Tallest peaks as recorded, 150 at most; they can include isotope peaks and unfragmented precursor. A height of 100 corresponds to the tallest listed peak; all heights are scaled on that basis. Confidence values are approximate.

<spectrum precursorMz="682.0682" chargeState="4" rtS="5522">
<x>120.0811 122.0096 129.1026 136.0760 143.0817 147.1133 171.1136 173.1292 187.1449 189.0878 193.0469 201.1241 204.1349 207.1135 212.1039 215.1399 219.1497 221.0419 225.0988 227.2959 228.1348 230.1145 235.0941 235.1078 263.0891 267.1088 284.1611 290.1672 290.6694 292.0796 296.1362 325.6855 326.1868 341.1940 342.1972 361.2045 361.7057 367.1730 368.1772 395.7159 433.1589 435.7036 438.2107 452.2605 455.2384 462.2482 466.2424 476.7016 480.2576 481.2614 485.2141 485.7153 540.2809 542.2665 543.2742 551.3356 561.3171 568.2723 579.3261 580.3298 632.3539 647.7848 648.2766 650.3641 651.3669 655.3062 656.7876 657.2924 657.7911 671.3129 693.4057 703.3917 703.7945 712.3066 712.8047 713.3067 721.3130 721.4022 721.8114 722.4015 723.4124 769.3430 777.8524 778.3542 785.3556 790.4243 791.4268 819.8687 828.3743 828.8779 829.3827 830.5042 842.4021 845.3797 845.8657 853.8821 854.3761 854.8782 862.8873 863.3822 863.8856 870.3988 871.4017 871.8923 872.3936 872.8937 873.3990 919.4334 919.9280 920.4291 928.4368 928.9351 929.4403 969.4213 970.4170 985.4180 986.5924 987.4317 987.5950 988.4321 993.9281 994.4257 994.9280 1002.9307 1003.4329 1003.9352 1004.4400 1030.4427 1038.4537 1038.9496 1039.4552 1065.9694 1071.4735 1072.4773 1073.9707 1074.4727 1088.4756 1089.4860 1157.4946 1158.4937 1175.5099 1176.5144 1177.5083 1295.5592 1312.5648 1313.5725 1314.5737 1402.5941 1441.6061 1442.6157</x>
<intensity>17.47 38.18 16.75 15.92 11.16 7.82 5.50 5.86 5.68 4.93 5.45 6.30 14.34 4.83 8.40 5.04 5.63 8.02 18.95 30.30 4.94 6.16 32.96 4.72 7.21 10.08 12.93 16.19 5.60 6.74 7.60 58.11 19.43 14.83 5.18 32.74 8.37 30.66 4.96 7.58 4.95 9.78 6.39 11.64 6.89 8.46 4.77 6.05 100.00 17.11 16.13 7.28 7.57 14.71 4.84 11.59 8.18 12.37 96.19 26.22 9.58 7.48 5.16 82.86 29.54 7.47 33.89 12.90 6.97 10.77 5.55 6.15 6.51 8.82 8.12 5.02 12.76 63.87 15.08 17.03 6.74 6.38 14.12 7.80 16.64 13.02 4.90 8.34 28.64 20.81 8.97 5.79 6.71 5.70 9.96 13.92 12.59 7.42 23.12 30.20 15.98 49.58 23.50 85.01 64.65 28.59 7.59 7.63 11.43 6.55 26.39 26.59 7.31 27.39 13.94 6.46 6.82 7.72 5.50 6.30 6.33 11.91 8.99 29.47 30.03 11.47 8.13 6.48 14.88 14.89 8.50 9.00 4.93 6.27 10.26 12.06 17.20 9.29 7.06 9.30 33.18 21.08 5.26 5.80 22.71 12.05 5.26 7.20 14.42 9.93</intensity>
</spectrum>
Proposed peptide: HSAALVAAC[Methylthio]ISTIEHSTW[Oxidation]NESNHGK
Match confidence: probable, 90%
Intensity explained: 86%; Backbone bonds with an ion: 23 of 24; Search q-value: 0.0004; Precursor neutral mass: 2724.244 Da
Fragment annotation: 129.1026 is y1-H2O+; 143.0817 is internal-AA; 147.1133 is y1+; 171.1136 is internal-VA; 173.1292 is internal-IS-CO; 187.1449 is internal-TI-CO; 189.0878 is internal-ST; 193.0469 is internal-AC[Methylthio]-CO; 201.1241 is internal-IS; 204.1349 is y2+; 212.1039 is internal-SAA-H2O; 215.1399 is internal-TI; 221.0419 is internal-AC[Methylthio]; 225.0988 is b2+; 230.1145 is internal-SAA; 235.0941 is internal-C[Methylthio]I-CO; 263.0891 is internal-C[Methylthio]I; 267.1088 is internal-EH; 290.1672 is b6++; 290.6694 is b6++ 13C; 292.0796 is internal-AAC[Methylthio]; 296.1362 is b3+; 325.6855 is b7++; 326.1868 is b7++ 13C; 341.1940 is y3+; 342.1972 is y3+ 13C; 361.2045 is b8++; 361.7057 is b8++ 13C; 367.1730 is b4+; 368.1772 is b4+ 13C; 435.7036 is b9++; 438.2107 is y4-NH3+; 452.2605 is a5+; 455.2384 is y4+; 462.2482 is b5-H2O+; 480.2576 is b5+; 481.2614 is b5+ 13C; 485.2141 is y8-H2O++; 485.7153 is y8-H2O++ 13C; 542.2665 is y5+; 543.2742 is y5+ 13C; 551.3356 is a6+; 561.3171 is b6-H2O+; 579.3261 is b6+; 580.3298 is b6+ 13C; 632.3539 is b7-H2O+; 647.7848 is y11-H2O++; 648.2766 is y11-NH3++; 650.3641 is b7+; 651.3669 is b7+ 13C; 656.7876 is y11++; 657.2924 is y11++ 13C; 657.7911 is y11++ 13C2; 671.3129 is y6+; 693.4057 is a8+; 703.3917 is b8-H2O+; 712.3066 is y12-H2O++; 712.8047 is y12-H2O++ 13C; 713.3067 is y12-H2O++ 13C2; 721.3130 is y12++; 721.4022 is b8+; 721.8114 is y12++ 13C; 722.4015 is b8+ 13C; 769.3430 is y13-NH3++; 777.8524 is y13++; 778.3542 is y13++ 13C; 785.3556 is y7+; 819.8687 is y14-NH3++; 828.3743 is y14++; 828.8779 is y14++ 13C; 829.3827 is y14++ 13C2; 842.4021 is a9+; 862.8873 is y15-H2O++; 863.3822 is y15-NH3++; 863.8856 is y15-NH3++ 13C; 870.3988 is b9+; 871.4017 is b9+ 13C; 871.8923 is y15++; 872.3936 is y15++ 13C; 872.8937 is y15++ 13C2; 873.3990 is y15++ 13C3; 919.4334 is y16-H2O++; 919.9280 is y16-NH3++; 920.4291 is y16-NH3++ 13C; 928.4368 is y16++; 928.9351 is y16++ 13C; 929.4403 is y16++ 13C2; 969.4213 is y8-H2O+; 970.4170 is y8-H2O+ 13C; 987.4317 is y8+; 988.4321 is y8+ 13C; 993.9281 is y17-H2O++; 994.4257 is y17-NH3++; 994.9280 is y17-NH3++ 13C; 1002.9307 is y17++; 1003.4329 is y17++ 13C; 1003.9352 is y17++ 13C2; 1004.4400 is y17++ 13C3; 1038.4537 is y18++; 1038.9496 is y18++ 13C; 1039.4552 is y18++ 13C2; 1073.9707 is y19++; 1074.4727 is y19++ 13C; 1088.4756 is y9+; 1089.4860 is y9+ 13C; 1157.4946 is y10-H2O+; 1158.4937 is y10-NH3+; 1175.5099 is y10+; 1176.5144 is y10+ 13C; 1177.5083 is y10+ 13C2; 1312.5648 is y11+; 1313.5725 is y11+ 13C; 1314.5737 is y11+ 13C2; 1441.6061 is y12+; 1442.6157 is y12+ 13C

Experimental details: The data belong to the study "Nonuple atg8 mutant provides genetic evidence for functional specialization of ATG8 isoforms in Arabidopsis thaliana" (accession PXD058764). The biological source of the sample is Arabidopsis thaliana. The sample: strain: Col-0; material: seedlings, 7-day-old; extract: streptavidin pull-down of biotinylated proteins, on-bead trypsin digest. The digest was prepared with trypsin. Acquisition details: instrument Orbitrap Exploris 480, fragmentation HCD.